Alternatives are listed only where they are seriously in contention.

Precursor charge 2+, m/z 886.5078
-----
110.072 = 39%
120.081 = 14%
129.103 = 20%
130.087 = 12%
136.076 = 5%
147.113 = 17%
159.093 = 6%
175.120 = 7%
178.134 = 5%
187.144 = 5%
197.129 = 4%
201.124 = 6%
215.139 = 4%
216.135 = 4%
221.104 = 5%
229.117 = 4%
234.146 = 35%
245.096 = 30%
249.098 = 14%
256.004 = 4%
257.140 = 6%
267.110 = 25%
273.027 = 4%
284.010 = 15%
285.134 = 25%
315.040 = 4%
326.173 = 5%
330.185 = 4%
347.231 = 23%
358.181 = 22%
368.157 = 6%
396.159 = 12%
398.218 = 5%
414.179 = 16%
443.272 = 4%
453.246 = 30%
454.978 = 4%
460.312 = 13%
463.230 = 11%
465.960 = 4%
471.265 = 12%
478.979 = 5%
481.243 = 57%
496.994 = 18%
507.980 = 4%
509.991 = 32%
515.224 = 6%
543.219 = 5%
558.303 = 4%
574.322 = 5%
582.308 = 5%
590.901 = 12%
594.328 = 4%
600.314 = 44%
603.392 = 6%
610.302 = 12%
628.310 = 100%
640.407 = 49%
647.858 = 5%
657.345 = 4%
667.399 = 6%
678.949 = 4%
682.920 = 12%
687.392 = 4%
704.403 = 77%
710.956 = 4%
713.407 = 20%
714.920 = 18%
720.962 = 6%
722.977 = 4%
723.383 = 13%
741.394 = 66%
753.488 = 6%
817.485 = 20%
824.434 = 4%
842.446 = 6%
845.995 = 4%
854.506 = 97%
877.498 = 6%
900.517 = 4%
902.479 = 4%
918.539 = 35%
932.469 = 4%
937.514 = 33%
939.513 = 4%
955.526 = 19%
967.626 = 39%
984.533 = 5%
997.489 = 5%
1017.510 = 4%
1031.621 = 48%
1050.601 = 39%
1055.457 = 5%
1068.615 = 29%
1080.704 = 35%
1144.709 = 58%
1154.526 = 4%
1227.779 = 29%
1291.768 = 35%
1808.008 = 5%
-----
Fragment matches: 147.113 [y1 +K]; 234.146 [y2 +S]; 347.231 [y3 +L]; 460.312 [y4 +L]; 704.403 [y6 +PM(+15.99)]; 817.485 [y7 +L]; 918.539 [y8 +T]; 1031.621 [y9 +I]; 1144.709 [y10 +I]; 1291.768 [y11 +F]; 714.920 [y12 2+ +H]; 215.139 [b2 +LT]; 481.243 [b4 +EH]; 628.310 [b5 +F]; 741.394 [b6 +I]; 955.526 [b8 +IT]; 1068.615 [b9 +L]; 129.103 [y1-H2O]; 130.087 [y1-NH3]; 216.135 [y2-H2O]; 640.407 [y6-CH4SO]; 753.488 [y7-CH4SO]; 900.517 [y8-H2O]; 967.626 [y9-CH4SO]; 1080.704 [y10-CH4SO]; 1227.779 [y11-CH4SO]; 682.920 [y12-CH4SO 2+]; 197.129 [b2-H2O]; 326.173 [b3-H2O]; 463.230 [b4-H2O]; 610.302 [b5-H2O]; 723.383 [b6-H2O]; 937.514 [b8-H2O]; 1050.601 [b9-H2O]; 574.322 [b10-H2O 2+]; 647.858 [b11-H2O 2+]; 187.144 [a2]; 453.246 [a4]; 600.314 [a5]; 854.506 [prec-CH4SO 2+]; 877.498 [prec-H2O 2+]; 201.124 [LS internal]; 245.096 [PM(+15.99) internal]; 249.098 [EH-H2O internal]; 257.140 [HF-CO internal]; 267.110 [EH internal]; 285.134 [HF internal]; 358.181 [LPM(+15.99) internal]; 368.157 [TEH internal]; 398.218 [HFI internal]; 414.179 [EHF internal]; 471.265 [LPM(+15.99)L internal]; 515.224 [TEHF internal]; 110.072 [imm. H]; 120.081 [imm. F]
Best match: LTEHFIITLPM(+15.99)LLSK 99%
PTMs: oxidation on M11; Chemical formula: C83H138N18O22S; Precursor mass error: +3.2 ppm; Share of listed intensity explained: 83%; From protein: Cohesin subunit SA-1 (STAG1, Q8WVM7); Residues: 567-581; Precursor neutral mass: 1771.001 Da; Residues whose order the peaks leave open: L1-T2, P10-M11

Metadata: The sample was sourced from Homo sapiens. The digesting enzyme was trypsin. Note that fragmentation was by HCD.